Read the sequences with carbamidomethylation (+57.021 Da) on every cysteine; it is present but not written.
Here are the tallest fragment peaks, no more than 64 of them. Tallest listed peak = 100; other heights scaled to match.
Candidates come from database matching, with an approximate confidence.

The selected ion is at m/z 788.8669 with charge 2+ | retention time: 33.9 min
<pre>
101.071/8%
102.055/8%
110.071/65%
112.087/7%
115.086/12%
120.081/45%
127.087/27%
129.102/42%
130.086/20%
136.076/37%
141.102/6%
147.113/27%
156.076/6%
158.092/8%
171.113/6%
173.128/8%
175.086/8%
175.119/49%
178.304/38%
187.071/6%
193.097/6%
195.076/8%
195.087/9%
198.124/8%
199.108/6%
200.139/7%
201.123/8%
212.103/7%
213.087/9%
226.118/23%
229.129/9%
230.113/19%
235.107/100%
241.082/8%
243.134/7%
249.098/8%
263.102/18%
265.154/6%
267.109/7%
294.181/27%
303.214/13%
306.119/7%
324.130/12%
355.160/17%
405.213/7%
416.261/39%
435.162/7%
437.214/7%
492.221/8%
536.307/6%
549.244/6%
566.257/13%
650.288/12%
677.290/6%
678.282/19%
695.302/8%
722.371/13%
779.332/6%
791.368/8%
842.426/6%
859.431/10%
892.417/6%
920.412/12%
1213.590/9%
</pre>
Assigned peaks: y1 = 147.11, y2 = 294.18, y4 = 536.31, y6 = 722.37, y7 = 859.43, y10 = 1213.59, b2 = 263.10, y1-H2O = 129.10, y1-NH3 = 130.09, y3-H2O = 405.21, a2 = 235.11, EHG-H2O internal = 306.12, EHG internal = 324.13, PQE internal = 355.16, HGEL internal = 437.21, PQEH internal = 492.22, PQEHG internal = 549.24, PQEHGE internal = 678.28, immonium Q = 101.07, immonium E = 102.06, immonium H = 110.07, immonium F = 120.08
Rank 1: DFTPQEHGELEFK
Confidence: secure
Not ruled out: none found
Modified residues: none
Molecular formula: C71H101N17O24
Precursor mass error: -0.8 ppm
Intensity explained: 49%
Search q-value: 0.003
Protein: Protein E(Sev)2B (O3P69_008092, A0AAW0T046)
Residues: 162-174
Observed mass: 1575.719 Da
Termini: one end was not made by the enzyme
Order taken from the database: D1-F2, P4-E6, G8-E9, L10-E11

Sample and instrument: Organism: Scylla paramamosain. Gill proteins extracted with 8 M urea and sonication, cleaned up, separated by SDS-PAGE in five fractions, in-gel trypsin digestion, fractions pooled; C18 nanoLC with 194 min gradient on Orbitrap Fusion Lumos, DDA HCD; MaxQuant LFQ. The proteins were cleaved with trypsin. Spectra from Orbitrap Fusion Lumos, fragmentation method HCD.